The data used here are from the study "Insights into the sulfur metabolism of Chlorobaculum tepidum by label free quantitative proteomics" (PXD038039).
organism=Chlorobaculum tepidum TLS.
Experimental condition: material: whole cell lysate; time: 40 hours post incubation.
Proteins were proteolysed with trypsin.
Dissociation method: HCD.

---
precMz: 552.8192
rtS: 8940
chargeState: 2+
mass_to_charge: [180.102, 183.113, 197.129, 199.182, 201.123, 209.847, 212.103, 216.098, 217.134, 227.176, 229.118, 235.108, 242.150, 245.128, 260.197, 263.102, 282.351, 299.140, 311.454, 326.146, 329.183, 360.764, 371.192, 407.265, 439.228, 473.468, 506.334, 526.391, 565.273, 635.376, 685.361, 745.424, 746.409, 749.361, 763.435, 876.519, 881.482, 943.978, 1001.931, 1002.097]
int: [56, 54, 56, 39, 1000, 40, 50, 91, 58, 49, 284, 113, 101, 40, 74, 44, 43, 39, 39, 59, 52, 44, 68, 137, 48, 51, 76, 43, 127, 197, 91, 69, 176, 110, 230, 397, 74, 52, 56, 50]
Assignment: DILQEVFIK
Match probability: 0.99
Molecular formula: C52H85N11O15; Calculated monoisotopic mass: 1103.6227 Da; Precursor error: +1.1 ppm; Explained intensity: 65%; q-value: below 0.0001; Source protein: RNA polymerase sigma-70 factor, ECF subfamily (CT0502, Q8KF30); Taxon: Chlorobaculum tepidum; Observed mass: 1103.624 Da; Order not shown by the fragments: D1-I2, I8-K9
Explained peaks: 199.182 internal IL-CO, 201.123 a2, 227.176 internal IL, 229.118 b2, 242.150 internal LQ, 260.197 y2, 371.192 internal LQE, 407.265 y3, 506.334 y4, 635.376 y5, 745.424 y6-H2O, 746.409 y6-NH3, 763.435 y6, 876.519 y7